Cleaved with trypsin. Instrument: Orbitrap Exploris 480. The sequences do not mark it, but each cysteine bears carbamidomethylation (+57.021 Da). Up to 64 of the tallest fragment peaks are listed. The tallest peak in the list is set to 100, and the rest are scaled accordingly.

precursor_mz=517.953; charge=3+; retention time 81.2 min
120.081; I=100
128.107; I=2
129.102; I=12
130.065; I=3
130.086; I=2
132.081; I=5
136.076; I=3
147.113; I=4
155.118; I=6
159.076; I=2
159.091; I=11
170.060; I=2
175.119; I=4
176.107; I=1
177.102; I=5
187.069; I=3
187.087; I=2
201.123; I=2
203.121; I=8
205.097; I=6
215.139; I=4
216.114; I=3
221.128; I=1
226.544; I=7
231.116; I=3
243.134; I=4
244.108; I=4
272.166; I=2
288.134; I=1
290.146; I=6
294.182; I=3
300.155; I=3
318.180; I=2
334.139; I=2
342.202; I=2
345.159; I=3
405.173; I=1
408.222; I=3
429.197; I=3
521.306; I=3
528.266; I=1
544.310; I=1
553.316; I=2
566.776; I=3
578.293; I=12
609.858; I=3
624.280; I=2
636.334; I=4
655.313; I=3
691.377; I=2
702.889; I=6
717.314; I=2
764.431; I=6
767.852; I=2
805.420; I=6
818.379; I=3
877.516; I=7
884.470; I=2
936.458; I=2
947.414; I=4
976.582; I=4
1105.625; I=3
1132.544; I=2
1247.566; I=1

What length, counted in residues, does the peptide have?
Number of residues: 13.

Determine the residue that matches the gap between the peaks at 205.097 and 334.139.
Spacing 129.042 -> glutamate (E), residue mass 129.043.

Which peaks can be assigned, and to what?
147.113: y_1 +K, 294.182: y_2 +F, 408.222: y_3 +N, 521.306: y_4 +I, 636.334: y_5 +D, 764.431: y_6 +K, 877.516: y_7 +L, 976.582: y_8 +V, 1105.625: y_9 +E, 553.316: y_9^2+, 609.858: y_10^2+ +I, 702.889: y_12^2+ +GE, 205.097: b_2 +FG, 334.139: b_3 +E, 129.102: y_1-H2O, 130.086: y_1-NH3, 544.310: y_9-H2O^2+, 187.087: b_2-H2O, 177.102: a_2, 215.139: int EI-CO, 243.134: int EI, 300.155: int GEI, 342.202: int IEV, 429.197: int GEIE, 120.081: imm. F

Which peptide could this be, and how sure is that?
  FGEIEVLKDINFK - very high

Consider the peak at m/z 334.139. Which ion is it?
The peak at m/z 334.139 belongs to b_3, i.e. the first 3 residues (FGE), charge 1+.